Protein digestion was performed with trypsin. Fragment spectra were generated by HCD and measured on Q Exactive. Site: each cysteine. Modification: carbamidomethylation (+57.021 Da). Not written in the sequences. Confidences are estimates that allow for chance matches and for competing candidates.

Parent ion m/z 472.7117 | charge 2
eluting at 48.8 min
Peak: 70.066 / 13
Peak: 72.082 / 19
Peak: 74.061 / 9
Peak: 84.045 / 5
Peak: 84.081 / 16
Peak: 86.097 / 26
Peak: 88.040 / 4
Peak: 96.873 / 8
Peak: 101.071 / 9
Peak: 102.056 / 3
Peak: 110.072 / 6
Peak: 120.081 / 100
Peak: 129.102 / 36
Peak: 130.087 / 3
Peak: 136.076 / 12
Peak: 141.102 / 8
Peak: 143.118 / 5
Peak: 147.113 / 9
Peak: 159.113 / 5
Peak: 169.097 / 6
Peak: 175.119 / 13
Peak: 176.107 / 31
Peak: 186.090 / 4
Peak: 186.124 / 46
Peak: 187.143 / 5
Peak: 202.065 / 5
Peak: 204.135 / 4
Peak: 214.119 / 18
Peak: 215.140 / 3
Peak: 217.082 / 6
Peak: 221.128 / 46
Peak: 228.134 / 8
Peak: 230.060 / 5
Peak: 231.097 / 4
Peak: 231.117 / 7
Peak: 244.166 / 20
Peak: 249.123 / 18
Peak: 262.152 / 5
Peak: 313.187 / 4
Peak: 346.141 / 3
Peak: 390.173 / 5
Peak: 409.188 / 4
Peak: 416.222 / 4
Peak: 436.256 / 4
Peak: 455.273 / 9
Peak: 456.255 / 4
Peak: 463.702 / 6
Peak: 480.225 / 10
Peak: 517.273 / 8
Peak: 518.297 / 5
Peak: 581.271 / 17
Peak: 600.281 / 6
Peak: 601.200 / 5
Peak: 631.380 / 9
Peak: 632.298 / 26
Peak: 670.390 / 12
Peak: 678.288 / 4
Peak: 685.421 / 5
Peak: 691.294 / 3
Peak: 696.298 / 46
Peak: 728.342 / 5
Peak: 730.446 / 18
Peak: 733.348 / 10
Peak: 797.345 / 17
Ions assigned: 74.06 (imm(T)) | 88.04 (imm(D)) | 120.08 (imm(F)) | 175.12 (y1) | 221.13 (a2) | 249.12 (b2) | 262.15 (y2) | 346.14 (b3-H2O) | 390.17 (y7-H2O²⁺) | 409.19 (y3) | 463.70 (p-H2O²⁺) | 480.23 (y4) | 517.27 (y5-CH4SO) | 581.27 (y5) | 632.30 (y6-CH4SO) | 678.29 (y6-H2O) | 696.30 (y6) | 733.35 (y7-CH4SO) | 797.35 (y7)
Candidates, best first: {"FTDTAM(ox)SR": "95%"}
Chemical formula: C38H61N11O15S
Error: +2.0 ppm
Explained intensity: 44%
Backbone bonds with an ion: 7 of 7
Observed mass: 943.409 Da